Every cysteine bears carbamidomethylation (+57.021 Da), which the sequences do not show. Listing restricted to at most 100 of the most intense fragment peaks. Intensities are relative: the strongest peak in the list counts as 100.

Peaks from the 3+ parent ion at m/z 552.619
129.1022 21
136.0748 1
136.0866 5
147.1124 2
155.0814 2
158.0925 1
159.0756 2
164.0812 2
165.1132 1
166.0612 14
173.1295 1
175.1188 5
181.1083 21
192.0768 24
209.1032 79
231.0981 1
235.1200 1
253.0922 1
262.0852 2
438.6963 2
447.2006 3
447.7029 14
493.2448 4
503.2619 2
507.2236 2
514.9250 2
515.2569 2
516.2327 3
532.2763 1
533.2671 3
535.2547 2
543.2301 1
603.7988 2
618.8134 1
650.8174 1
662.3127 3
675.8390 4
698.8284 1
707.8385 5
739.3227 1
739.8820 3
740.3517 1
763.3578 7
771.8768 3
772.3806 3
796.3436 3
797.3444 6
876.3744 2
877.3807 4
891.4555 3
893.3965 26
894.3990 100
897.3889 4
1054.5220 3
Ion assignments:
y_6 763.36
y_1 175.12
y_11 2+ 707.84
y_11-CH4SO 2+ 675.84
y_4 533.27
y_5 662.31
y_12 2+ 13C 772.38
y_8 1054.52
y_12 2+ 771.88
y_4-NH3 516.23
y_12-CH4SO 2+ 739.88
y_7 891.46
y_4-H2O 515.26
y_12 3+ 514.93
b_4 503.26
immonium Y 136.07
y_10 2+ 650.82
y_11-H2O 2+ 698.83
y_10-CH4SO 2+ 618.81
y_1-NH3 158.09
Top hit: IKNM[+15.9949]VYKTETQER, fairly high, 90%
Modifications: oxidation on M4 | Formula: C70H118N20O24S | Theoretical neutral mass: 1654.8349 Da | Intensity explained: 14% | Bond coverage: 10 of 12 | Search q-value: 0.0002 | Source protein: C3/C5 convertase (LOC127363596, A0A8C4EH92) | Precursor neutral mass: 1654.835 Da

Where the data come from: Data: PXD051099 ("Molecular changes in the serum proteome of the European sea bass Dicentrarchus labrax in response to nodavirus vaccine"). This sample is of Dicentrarchus labrax origin. The sample: material: blood serum. Digestion protease: trypsin. What were the spectra measured on? Orbitrap Exploris 480.